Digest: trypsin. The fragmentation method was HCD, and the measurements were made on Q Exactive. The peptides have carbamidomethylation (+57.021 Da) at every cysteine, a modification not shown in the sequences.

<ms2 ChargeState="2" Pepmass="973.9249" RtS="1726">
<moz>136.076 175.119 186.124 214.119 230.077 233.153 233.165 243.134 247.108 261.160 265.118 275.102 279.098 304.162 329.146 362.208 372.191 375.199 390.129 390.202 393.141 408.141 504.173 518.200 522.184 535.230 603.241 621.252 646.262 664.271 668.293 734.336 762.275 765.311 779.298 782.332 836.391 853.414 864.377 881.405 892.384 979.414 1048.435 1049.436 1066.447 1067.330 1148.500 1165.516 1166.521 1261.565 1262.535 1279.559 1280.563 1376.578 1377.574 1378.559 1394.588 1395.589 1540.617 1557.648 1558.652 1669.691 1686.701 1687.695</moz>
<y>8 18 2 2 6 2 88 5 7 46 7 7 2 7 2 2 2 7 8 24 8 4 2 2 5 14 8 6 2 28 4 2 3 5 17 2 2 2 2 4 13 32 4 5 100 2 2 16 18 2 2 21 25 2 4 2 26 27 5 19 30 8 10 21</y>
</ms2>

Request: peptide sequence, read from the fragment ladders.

The precursor at m/z 973.9249 with charge 2+ has a neutral mass of 1945.835 Da.

For the y series, read from the C-terminus and start from water plus a proton (19.018):
y1 175.119: +156.101 = R
y2 304.162: +129.043 = E
y3 375.199: +71.037 = A
y4 535.230: +160.031 = C(+57.02)
y5 664.271: +129.041 = E
y6 779.298: +115.027 = D
y7 892.384: +113.086 = L/I
y8 979.414: +87.030 = S
y9 1066.447: +87.033 = S
y10 1165.516: +99.069 = V
y11 1279.559: +114.043 = N
y12 1394.588: +115.029 = D
y13 1557.648: +163.060 = Y
y14 1686.701: +129.053 = E
The gap from the last y ion to the whole peptide (MH+) is 260.14, which corresponds to a mass that would fit F + L/I

Beginning at a proton (1.007), read the b ions from the N-terminus:
b2 261.160: +260.153 = a mass that would fit F + L/I
b3 390.202: +129.042 = E
b5 668.293: +278.091 = a mass that would fit D + Y, or F + M, or M + M(+15.99)
b6 782.332: +114.039 = N
b7 881.405: +99.073 = V

So far the sequence reads [gap 260.153]EYDNVSSLDECAER, with masses in place of the unread parts. Read L as L or I.

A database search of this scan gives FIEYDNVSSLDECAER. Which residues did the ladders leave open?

260.153: FI, 260.152 by calculation
Peptide mass: 1945.836 Da (calculated).

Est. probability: 0.99
Labelled peaks: y1 +R at 175.12, y2 +E at 304.16, y3 +A at 375.20, y4 +C at 535.23, y5 +E at 664.27, y6 +D at 779.30, y7 +L at 892.38, y8 +S at 979.41, y9 +S at 1066.45, y10 +V at 1165.52, y11 +N at 1279.56, y12 +D at 1394.59, y13 +Y at 1557.65, y14 +E at 1686.70, b2 +FI at 261.16, b3 +E at 390.20, b5 +YD at 668.29, b6 +N at 782.33, b7 +V at 881.41, y4-NH3 at 518.20, y5-H2O at 646.26, y6-NH3 at 762.28, y9-H2O at 1048.44, y11-NH3 at 1262.54, y12-H2O at 1376.58, y13-NH3 at 1540.62, b3-H2O at 372.19, b6-NH3 at 765.31, b7-NH3 at 864.38, b12-NH3 at 1395.59, a2 at 233.17, a3 at 362.21, a7 at 853.41, NV-CO internal at 186.12, NV internal at 214.12, DN internal at 230.08, IE internal at 243.13, YD internal at 279.10, DNV internal at 329.15, EYD-H2O internal at 390.13, YDN internal at 393.14, EYD internal at 408.14, EYDN internal at 522.18, imm(Y) at 136.08, y9-H2O isotope at 1049.44, y10 isotope at 1166.52, y11 isotope at 1280.56, y13 isotope at 1558.65